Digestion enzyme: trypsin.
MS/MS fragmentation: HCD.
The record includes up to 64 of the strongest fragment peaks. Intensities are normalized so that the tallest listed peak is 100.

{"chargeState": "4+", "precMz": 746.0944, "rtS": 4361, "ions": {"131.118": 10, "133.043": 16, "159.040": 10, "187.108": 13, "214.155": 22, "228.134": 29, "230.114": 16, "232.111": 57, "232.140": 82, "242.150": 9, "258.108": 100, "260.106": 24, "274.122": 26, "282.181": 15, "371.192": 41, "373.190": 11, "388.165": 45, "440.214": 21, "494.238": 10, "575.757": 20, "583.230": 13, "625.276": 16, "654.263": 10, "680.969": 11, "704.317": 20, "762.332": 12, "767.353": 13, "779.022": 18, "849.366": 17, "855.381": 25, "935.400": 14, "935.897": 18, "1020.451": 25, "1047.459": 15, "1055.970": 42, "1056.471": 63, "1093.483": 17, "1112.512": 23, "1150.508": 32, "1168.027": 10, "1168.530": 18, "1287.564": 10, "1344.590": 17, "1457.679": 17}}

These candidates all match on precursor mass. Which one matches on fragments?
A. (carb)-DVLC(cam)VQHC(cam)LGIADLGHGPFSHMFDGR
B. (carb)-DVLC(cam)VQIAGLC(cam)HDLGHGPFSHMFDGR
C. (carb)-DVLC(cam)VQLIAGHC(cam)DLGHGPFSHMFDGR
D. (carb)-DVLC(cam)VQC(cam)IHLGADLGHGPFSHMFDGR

Final answer: B, (carb)-DVLC(cam)VQIAGLC(cam)HDLGHGPFSHMFDGR.

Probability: 99%
Ions assigned:
232.140 y2 +GR
494.238 y4 +FD
625.276 y5 +M
762.332 y6 +H
849.366 y7 +S
1093.483 y9 +PF
1150.508 y10 +G
575.757 y10²⁺
1287.564 y11 +H
1344.590 y12 +G
1457.679 y13 +L
855.381 y15²⁺ +HD
935.400 y16²⁺ +C(cam)
1020.451 y18²⁺ +GL
1055.970 y19²⁺ +A
704.317 y19³⁺
1112.512 y20²⁺ +I
159.040 b1 +(carb)-D
258.108 b2 +V
371.192 b3 +L
1047.459 y19-NH3²⁺
1168.027 y21-NH3²⁺
230.114 a2
214.155 int. QI-CO
228.134 int. VQ
232.111 int. C(cam)V-CO
242.150 int. QI
260.106 int. C(cam)V
274.122 int. LC(cam)
373.190 int. VLC(cam)
388.165 int. C(cam)VQ
133.043 imm C(cam)
935.897 y16²⁺ isotope
1056.471 y19²⁺ isotope
1168.530 y21-NH3²⁺ isotope